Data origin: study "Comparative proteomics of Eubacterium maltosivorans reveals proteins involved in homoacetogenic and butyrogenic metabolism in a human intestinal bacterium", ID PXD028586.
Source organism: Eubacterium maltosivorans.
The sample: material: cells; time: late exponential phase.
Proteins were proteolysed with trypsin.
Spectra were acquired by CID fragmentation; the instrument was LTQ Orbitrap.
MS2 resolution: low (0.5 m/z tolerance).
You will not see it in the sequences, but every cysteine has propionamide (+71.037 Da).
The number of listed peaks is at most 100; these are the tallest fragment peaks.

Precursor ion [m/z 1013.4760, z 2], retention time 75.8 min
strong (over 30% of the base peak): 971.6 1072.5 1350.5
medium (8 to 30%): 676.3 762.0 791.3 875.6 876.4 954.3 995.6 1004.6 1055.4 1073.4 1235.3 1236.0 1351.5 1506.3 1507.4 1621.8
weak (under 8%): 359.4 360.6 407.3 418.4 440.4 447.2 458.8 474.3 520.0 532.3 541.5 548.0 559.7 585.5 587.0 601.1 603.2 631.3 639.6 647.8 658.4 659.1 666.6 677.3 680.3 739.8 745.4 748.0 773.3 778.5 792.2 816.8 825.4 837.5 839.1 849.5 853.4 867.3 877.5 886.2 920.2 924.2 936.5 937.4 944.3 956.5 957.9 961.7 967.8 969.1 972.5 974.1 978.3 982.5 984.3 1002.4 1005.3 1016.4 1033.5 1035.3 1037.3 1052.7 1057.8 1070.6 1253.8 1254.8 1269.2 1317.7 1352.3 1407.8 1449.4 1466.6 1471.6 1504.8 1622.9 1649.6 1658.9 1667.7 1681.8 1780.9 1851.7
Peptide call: IYGADGVDYTPEADAEIAR (confidence 99%)
Monoisotopic mass: 2024.9327 Da; Bond coverage: 10 of 18; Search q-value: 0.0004; Source protein: Formate--tetrahydrofolate ligase (fhs, A0A4P9C900); Position in protein: 458-476; Observed mass: 2024.937 Da; Stretches of unproven order: I1-Y2, G3-A4, D5-V7, P11-E12, A13-E16
Peak annotations: y3 359.4 | y7 745.4 | y9 971.6 | y10 1072.5 | y11 1235.3 | y12 1350.5 | y15 1621.8 | y17++ 875.6 | b7 676.3 | b8 791.3 | b9 954.3 | b10 1055.4 | b16 1667.7 | b17 1780.9 | b18 1851.7 | b7-H2O 658.4 | b8-H2O 773.3 | b9-H2O 936.5 | b16-H2O 1649.6 | parent-H2O++ 1004.6 | b7 M+1 677.3 | b8 M+1 792.2 | b9-H2O M+1 937.4 | y9 M+1 972.5 | y10 M+1 1073.4 | y12 M+1 1351.5 | y15 M+1 1622.9